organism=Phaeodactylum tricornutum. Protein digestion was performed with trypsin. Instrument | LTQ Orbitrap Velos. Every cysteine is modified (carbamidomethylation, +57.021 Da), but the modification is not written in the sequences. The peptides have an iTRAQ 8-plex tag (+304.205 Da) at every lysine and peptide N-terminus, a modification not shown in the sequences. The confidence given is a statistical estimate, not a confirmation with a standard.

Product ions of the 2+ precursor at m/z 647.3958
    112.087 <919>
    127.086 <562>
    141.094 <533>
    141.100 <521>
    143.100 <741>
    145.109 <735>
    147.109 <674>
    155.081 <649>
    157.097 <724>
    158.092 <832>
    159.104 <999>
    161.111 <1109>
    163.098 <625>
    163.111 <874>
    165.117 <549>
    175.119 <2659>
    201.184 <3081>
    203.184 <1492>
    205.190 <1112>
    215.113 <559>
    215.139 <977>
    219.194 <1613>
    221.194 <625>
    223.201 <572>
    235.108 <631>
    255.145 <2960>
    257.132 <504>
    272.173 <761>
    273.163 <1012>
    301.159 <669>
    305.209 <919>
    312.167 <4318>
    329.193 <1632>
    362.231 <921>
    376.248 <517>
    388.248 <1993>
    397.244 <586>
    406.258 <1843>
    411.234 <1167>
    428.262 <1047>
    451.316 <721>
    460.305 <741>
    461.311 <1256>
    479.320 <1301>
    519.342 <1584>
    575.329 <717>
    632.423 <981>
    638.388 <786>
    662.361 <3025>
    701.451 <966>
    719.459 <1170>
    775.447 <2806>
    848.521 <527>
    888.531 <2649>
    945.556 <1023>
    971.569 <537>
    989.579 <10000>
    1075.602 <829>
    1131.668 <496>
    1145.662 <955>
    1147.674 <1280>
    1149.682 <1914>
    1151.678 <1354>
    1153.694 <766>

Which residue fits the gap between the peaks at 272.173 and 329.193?
The gap comes to 57.020. The residue that fits is glycine (G), residue mass 57.021.

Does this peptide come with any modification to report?
Nope.

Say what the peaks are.
| m/z | ion |
|---|---|
| 112.087 | R-NH3 immonium |
| 158.092 | y1-NH3 |
| 175.119 | y1 |
| 255.145 | y2-NH3 |
| 272.173 | y2 |
| 312.167 | y3-NH3 |
| 329.193 | y3 |
| 406.258 | b1 |
| 411.234 | y4-NH3 |
| 428.262 | y4 |
| 519.342 | b2 |
| 575.329 | y5 |
| 632.423 | b3 |
| 638.388 | precursor-H2O++ |
| 662.361 | y6 |
| 701.451 | b4-H2O |
| 719.459 | b4 |
| 775.447 | y7 |
| 848.521 | b5-H2O |
| 888.531 | y8 |

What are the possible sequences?
TLISFVGPR
Match confidence: near certain
Close rivals: none in contention

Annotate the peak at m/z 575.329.
The ion at m/z 575.329 is y5, corresponding to the last 5 residues (FVGPR), charge 1+.